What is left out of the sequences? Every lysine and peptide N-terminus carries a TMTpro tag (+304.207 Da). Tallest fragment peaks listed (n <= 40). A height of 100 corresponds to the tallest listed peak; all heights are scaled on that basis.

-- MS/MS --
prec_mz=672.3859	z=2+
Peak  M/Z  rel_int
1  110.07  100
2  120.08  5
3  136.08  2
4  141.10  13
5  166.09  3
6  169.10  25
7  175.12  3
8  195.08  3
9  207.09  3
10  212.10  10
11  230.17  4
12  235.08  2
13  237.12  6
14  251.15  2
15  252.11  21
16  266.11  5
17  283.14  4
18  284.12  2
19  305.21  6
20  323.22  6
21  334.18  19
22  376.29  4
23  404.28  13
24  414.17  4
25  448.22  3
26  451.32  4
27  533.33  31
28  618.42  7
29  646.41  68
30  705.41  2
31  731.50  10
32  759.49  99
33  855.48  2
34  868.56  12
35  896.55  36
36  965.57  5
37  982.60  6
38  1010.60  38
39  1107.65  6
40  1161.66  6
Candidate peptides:
  VELLHNPAF (0.99)
Molecular formula: C57[13C]7H99N13[15N]2O16
Monoisotopic mass: 1342.7570 Da
Intensity explained: 92%
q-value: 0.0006
Cleavage: one end was not made by the enzyme
Stretches of unproven order: none
Ions assigned: 110.07 -> imm. H, 759.49 -> b4, 646.41 -> b3, 1010.60 -> b6, 896.55 -> b5, 533.33 -> b2, 169.10 -> internal PA, 252.11 -> internal HN, 334.18 -> y3, 141.10 -> internal PA-CO, 404.28 -> b1, 868.56 -> a5, 731.50 -> a4, 212.10 -> internal NP, 618.42 -> a3, 1107.65 -> b7, 305.21 -> tag ion, 982.60 -> a6, 237.12 -> y2, 1161.66 -> b8-NH3, 120.08 -> imm. F, 283.14 -> internal NPA, 376.29 -> a1, 448.22 -> y4, 166.09 -> y1, 251.15 -> internal LH

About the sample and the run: Species sampled: Homo sapiens. Peptides were generated by digestion with trypsin. Measured on Q Exactive HF-X. Fragment peaks have been charge-reduced to 1+ wherever their charge could be determined.